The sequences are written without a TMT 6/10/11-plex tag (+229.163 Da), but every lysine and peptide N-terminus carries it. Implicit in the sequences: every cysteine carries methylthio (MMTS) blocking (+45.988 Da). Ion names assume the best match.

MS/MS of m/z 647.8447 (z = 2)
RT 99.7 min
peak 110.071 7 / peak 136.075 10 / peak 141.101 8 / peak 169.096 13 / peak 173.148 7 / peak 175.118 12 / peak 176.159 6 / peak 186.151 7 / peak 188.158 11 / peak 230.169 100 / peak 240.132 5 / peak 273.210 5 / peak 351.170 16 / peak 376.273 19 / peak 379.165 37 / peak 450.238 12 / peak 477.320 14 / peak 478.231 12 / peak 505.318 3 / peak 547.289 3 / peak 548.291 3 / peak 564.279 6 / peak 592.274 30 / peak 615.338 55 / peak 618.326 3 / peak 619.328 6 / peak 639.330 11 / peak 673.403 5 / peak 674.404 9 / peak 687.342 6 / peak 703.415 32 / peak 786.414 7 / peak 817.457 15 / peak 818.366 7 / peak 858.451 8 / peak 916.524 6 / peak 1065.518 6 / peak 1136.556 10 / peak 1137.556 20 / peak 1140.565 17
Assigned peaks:
tag ion 230.169
a1 351.170
y1 376.273
b1 379.165
a2 450.238
y2 477.320
b2 478.231
a3 564.279
b3 592.274
precursor-NH3²⁺ 639.330
y4 703.415
y5 817.457
b5 818.366
y6 916.524
Potential peptides: {"CVNPETK": "almost certain, 99%"}
PTMs: only the fixed ones; Error: -6.0 ppm; Matched intensity: 56%; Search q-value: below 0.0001; Observed mass: 1293.675 Da; Order not fixed by the main ion series: P4-E5

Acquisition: Species listed for the study: Mus musculus and Rattus norvegicus. Enzyme: trypsin. Instrument | Q Exactive HF.